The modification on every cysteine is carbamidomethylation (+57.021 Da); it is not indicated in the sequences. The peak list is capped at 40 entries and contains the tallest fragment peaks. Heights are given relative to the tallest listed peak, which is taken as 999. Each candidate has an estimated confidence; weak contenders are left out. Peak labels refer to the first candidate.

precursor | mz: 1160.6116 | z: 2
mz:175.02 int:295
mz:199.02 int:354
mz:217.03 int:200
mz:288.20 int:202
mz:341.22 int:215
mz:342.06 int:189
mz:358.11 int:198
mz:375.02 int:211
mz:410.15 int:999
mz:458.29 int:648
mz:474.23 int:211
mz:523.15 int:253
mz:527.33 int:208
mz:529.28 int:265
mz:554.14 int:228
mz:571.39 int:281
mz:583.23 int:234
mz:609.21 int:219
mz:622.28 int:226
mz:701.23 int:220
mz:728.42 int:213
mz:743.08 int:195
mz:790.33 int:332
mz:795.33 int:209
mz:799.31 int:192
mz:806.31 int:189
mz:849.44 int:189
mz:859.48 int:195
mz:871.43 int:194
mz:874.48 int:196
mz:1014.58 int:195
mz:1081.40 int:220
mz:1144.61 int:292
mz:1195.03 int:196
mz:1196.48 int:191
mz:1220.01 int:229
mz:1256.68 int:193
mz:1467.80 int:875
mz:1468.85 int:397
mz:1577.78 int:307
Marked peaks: 175.02: y1; 288.20: y2; 458.29: y4; 571.39: y5; 1014.58: y9; 1256.68: y11; 1467.80: y13; 410.15: b4; 523.15: b5; 1468.85: y13 13C
Putative peptide: [Gln->pyro-Glu]-QQLGLESNPNIEQSEVIGIIR 0.99
Modifications: cyclisation to pyroglutamate on the N-terminus; Molecular formula: C100H166N28O35; Precursor mass error: +0.7 ppm; Matched intensity: 39%; Backbone bonds with an ion: 9 of 20; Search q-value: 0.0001; Protein: Dynamin N-terminal domain-containing protein (Tery_4018, Q10XI8); Location: 116-136; Neutral mass: 2319.209 Da

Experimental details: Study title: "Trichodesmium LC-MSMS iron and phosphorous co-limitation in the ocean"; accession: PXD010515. The sample was obtained from Trichodesmium erythraeum IMS101. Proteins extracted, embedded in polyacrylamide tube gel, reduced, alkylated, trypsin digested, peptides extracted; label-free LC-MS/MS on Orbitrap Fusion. Sample details: strain: IMS101. Cleaved with trypsin. Mass spectrometer used: Orbitrap Fusion. Fragment m/z values are accurate only to about 0.5.